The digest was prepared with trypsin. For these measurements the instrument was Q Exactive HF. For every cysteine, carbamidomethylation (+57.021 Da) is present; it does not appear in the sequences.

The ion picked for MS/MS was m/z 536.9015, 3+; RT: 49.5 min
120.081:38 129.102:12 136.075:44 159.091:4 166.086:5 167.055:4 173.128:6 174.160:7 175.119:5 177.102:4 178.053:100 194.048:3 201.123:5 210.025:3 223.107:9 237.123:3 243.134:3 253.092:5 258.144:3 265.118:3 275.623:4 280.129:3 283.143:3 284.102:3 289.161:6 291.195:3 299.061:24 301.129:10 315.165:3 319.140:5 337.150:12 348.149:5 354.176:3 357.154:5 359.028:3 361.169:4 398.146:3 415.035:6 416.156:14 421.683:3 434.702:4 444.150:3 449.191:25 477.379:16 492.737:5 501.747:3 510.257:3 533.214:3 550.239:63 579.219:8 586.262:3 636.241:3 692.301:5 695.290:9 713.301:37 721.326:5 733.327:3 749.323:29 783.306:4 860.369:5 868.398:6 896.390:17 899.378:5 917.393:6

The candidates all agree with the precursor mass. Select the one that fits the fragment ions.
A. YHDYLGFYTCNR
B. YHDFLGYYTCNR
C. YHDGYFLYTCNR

Candidate A.

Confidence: 0.99
Fragment annotation: 120.081 imm F; 136.075 imm Y; 175.119 y_1; 237.123 int YT-CO; 253.092 int HD; 265.118 int YT; 275.623 y_4^2+; 289.161 y_2; 301.129 b_2; 348.149 y_5-H2O^2+; 357.154 y_5^2+; 398.146 b_3-H2O; 416.156 b_3; 421.683 y_6-H2O^2+; 449.191 y_3; 533.214 y_4-NH3; 550.239 y_4; 579.219 b_4; 692.301 b_5; 695.290 y_5-H2O; 713.301 y_5; 721.326 a_6; 749.323 b_6; 860.369 y_6; 868.398 a_7; 896.390 b_7; 899.378 y_7-H2O; 917.393 y_7